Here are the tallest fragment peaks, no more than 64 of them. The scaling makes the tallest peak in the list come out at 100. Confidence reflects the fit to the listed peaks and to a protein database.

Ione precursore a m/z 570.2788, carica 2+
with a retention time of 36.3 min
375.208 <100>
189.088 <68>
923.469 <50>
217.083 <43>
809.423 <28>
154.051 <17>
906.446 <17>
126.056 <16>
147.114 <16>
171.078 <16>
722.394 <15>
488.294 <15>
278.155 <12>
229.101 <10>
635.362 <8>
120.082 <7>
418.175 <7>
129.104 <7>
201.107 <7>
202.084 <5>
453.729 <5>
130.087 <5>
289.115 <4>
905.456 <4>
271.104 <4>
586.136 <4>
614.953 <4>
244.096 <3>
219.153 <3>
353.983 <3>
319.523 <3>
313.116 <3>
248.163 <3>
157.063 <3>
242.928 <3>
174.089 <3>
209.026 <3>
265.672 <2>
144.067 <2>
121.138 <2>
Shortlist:
#1 SENSSFLPMK: firm, 99%
PTMs: none; Precursor error: +8.9 ppm; Explained intensity: 83%; Backbone bonds with an ion: 8 of 9; Measured neutral mass: 1138.543 Da
Peak annotations:
120.08: immonium F
129.10: y1-H2O
130.09: y1-NH3
147.11: y1
174.09: internal NS-CO
189.09: a2
201.11: internal PM-CO
202.08: internal NS
217.08: b2
229.10: internal PM
244.10: internal EN
271.10: internal NSS-H2O
278.16: y2
289.12: internal NSS
313.12: b3-H2O
375.21: y3
453.73: y8-NH3²⁺
488.29: y4
635.36: y5
722.39: y6
809.42: y7
905.46: y8-H2O
906.45: y8-NH3
923.47: y8

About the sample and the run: Organism(s): Homo sapiens. The fragments were produced by HCD.